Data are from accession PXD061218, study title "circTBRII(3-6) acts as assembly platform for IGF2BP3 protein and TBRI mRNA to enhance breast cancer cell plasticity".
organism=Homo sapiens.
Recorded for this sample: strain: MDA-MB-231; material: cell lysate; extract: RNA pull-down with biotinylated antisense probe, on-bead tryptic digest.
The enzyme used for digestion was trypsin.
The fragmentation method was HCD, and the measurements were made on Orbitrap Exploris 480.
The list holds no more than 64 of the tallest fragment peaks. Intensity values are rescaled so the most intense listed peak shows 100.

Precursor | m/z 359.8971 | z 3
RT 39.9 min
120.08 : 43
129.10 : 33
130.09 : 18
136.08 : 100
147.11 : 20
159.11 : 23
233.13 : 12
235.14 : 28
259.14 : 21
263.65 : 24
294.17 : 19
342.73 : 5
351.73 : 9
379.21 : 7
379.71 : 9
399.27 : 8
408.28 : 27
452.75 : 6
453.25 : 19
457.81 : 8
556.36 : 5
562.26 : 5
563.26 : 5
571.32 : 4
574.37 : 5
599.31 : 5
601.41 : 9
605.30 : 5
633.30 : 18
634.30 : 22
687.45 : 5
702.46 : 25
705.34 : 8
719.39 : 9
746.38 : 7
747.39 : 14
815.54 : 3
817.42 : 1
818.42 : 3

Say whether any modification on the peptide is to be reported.
Modifications to report: none.

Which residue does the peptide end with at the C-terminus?
K, lysine.

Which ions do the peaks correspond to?
147.11,y1
574.37,y5
687.45,y6
815.54,y7
408.28,y7²⁺
457.81,y8²⁺
129.10,y1-H2O
130.09,y1-NH3
556.36,y5-H2O
399.27,y7-H2O²⁺
235.14,a2
136.08,Y immonium

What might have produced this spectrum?
YVKLARSLK
Confidence in the match: high, 99%

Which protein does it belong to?
Talin-1 (TLN1, Q9Y490), residues 298 to 306.

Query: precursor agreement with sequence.
The error is -1.1 ppm relative to the theoretical m/z of 359.8975.

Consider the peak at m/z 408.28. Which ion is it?
The signal at m/z 408.28 is annotated y7²⁺: the last 7 residues (KLARSLK), charge 2+.